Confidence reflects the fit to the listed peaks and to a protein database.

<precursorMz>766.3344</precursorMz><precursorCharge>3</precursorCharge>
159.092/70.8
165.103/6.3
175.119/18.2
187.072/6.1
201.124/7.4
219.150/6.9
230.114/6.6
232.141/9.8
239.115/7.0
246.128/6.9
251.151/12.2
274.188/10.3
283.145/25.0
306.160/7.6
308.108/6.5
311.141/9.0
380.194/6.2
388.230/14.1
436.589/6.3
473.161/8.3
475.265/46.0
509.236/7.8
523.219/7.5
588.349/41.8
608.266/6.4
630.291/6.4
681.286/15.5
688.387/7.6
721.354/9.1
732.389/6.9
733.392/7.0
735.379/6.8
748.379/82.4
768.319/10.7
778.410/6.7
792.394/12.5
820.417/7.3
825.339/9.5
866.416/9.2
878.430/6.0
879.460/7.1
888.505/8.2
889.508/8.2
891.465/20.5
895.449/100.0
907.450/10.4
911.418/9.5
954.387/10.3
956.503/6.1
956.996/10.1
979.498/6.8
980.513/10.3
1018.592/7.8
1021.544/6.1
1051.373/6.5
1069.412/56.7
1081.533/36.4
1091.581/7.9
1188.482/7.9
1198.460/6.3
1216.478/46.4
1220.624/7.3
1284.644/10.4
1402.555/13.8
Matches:
1. HLEEGDSGEDFWFC[+57.0215]LSNVR, 0.99
PTMs: carbamidomethylation on C14; Backbone bonds with an ion: 16 of 18; Measured neutral mass: 2295.981 Da
Matched peaks:
* 159.092 = imm(W)
* 175.119 = y1
* 187.072 = EG internal
* 201.124 = LS internal
* 251.151 = b2
* 274.188 = y2
* 308.108 = FC[+57.0215] internal
* 380.194 = b3
* 388.230 = y3
* 475.265 = y4
* 509.236 = b4
* 588.349 = y5
* 681.286 = b6
* 748.379 = y6
* 768.319 = b7
* 825.339 = b8
* 878.430 = y7-NH3
* 895.449 = y7
* 954.387 = b9
* 1069.412 = b10
* 1081.533 = y8
* 1188.482 = a11
* 1198.460 = b11-H2O
* 1216.478 = b11
* 1402.555 = b12

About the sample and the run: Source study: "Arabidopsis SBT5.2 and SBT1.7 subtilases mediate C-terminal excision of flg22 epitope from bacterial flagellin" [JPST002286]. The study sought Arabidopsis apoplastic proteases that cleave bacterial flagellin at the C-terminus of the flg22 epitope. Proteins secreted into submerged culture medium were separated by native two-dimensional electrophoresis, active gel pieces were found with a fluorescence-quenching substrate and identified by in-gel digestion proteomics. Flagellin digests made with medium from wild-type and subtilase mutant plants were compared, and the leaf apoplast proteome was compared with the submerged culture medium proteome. The proteins had been digested by trypsin. The measurements used Q Exactive as the mass spectrometer and HCD for fragmentation.